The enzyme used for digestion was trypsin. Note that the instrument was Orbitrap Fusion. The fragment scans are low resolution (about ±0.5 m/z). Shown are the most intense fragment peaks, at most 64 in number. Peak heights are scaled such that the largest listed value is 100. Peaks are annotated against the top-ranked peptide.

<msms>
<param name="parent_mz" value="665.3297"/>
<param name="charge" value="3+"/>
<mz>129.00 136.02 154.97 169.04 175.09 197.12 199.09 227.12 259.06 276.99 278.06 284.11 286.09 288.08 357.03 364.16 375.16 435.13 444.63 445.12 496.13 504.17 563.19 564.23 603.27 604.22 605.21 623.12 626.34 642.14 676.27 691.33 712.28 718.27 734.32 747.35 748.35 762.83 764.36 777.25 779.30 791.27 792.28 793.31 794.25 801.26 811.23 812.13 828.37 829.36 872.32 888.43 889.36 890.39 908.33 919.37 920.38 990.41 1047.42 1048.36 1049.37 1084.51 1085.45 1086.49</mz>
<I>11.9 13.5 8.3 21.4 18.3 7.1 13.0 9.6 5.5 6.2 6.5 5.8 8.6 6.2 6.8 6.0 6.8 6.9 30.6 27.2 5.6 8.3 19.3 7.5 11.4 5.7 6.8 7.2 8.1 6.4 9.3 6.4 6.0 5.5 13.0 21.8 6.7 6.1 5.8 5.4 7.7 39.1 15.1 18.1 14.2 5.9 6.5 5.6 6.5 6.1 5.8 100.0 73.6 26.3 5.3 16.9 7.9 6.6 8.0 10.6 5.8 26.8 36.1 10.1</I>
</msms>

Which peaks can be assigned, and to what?
ion	m/z
y1	175.09
y2	288.08
y3	375.16
y5	603.27
y6	734.32
y7	791.27
y8	888.43
y8(2+)	444.63
y10	1084.51
b2	276.99
b7	811.23
b2-H2O	259.06
b5-H2O	623.12
b7-H2O	793.31
b9-NH3	990.41
b15-H2O(2+)	801.26
y4 or b9(2+)	504.17
immonium Y	136.02
y5+i	604.22
y7+i	792.28

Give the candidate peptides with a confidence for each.
EM(+15.99)YNSLGVPVPGMVESIR [confident]

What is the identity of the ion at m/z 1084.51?
m/z 1084.51 corresponds to y10, i.e. the last 10 residues (PVPGMVESIR), charge 1+.